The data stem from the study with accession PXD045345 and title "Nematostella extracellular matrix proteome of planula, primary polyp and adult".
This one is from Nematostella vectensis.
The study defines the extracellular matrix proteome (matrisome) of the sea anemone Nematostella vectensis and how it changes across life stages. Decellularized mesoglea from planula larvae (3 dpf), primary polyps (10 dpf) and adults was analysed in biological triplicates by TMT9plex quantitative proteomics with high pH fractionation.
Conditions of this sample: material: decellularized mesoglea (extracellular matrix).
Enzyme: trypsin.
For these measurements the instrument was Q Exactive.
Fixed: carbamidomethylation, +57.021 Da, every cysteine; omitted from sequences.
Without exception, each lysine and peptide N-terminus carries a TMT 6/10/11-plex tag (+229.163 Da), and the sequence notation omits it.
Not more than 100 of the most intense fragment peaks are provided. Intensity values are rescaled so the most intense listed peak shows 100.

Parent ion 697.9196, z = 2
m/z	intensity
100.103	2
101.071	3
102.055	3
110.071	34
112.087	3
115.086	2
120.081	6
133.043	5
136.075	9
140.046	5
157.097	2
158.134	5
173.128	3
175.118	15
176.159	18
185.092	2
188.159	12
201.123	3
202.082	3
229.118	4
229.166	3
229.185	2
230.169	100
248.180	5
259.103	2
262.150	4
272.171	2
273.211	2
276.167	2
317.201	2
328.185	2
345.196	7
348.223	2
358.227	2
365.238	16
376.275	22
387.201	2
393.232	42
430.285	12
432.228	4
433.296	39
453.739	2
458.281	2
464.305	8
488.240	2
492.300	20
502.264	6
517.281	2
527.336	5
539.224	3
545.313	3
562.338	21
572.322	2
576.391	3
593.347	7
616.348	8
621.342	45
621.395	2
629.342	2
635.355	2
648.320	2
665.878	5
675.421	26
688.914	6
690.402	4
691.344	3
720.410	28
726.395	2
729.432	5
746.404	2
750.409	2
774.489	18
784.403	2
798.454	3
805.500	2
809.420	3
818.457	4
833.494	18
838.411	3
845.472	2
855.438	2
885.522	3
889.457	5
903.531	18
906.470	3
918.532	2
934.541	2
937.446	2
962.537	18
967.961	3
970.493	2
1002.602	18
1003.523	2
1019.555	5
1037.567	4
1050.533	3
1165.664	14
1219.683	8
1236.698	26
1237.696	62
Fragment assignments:
376.28 y1
433.30 y2
562.34 y3
675.42 y4
774.49 y5
903.53 y6
1002.60 y7
393.23 b1
492.30 b2
621.34 b3
720.41 b4
833.49 b5
962.54 b6
1019.56 b7
545.31 y3-NH3
885.52 y6-H2O
365.24 a1
464.31 a2
593.35 a3
805.50 a5
934.54 a6
688.91 prec-H2O^2
201.12 internal-VE-CO
229.12 internal-VE
328.19 internal-VEV
102.06 E immonium
136.08 Y immonium
230.17 whole tag
Suggested sequence: YVEVLEGK, probability 99%
Molecular formula: C59[13C]8H109N11[15N]2O18; Monoisotopic mass: 1393.8223 Da; Intensity explained: 56%; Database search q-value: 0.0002; Precursor neutral mass: 1393.825 Da; Order not shown by the fragments: none